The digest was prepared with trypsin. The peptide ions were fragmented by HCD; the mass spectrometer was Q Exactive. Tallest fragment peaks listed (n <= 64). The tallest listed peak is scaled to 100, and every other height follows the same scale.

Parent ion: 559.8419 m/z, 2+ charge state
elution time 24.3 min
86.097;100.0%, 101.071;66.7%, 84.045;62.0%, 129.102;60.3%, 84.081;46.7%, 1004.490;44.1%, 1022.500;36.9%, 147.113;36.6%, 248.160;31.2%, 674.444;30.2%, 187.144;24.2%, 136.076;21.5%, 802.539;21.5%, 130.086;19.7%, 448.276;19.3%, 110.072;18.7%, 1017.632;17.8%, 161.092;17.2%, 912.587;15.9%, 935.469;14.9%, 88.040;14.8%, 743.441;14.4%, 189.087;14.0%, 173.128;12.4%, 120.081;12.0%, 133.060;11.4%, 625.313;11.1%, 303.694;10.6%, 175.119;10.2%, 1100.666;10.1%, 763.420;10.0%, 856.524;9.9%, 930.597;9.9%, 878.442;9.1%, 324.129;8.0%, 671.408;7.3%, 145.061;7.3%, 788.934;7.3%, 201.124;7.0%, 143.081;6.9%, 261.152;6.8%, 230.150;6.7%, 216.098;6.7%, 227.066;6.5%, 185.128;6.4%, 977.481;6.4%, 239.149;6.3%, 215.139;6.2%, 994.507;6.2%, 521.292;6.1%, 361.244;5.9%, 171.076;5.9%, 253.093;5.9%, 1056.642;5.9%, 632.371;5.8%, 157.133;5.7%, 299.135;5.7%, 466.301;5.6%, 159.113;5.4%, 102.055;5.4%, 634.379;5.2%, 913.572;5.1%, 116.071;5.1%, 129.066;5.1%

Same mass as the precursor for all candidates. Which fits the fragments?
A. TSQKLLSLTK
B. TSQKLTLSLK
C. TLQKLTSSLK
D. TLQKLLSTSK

A, peptide TSQKLLSLTK.

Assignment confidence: confident, 99%
Fragment annotation:
84.045 → imm(Q-NH3)
84.081 → imm(K-NH3)
86.097 → imm(L/I)
101.071 → imm(Q)
129.102 → y1-H2O
130.086 → y1-NH3
147.113 → y1
161.092 → a2
171.076 → b2-H2O
189.087 → b2
230.150 → y2-H2O
248.160 → y2
299.135 → b3-H2O
361.244 → y3
448.276 → y4
671.408 → b6
674.444 → y6
802.539 → y7
912.587 → y8-H2O
913.572 → y8-NH3
930.597 → y8
1017.632 → y9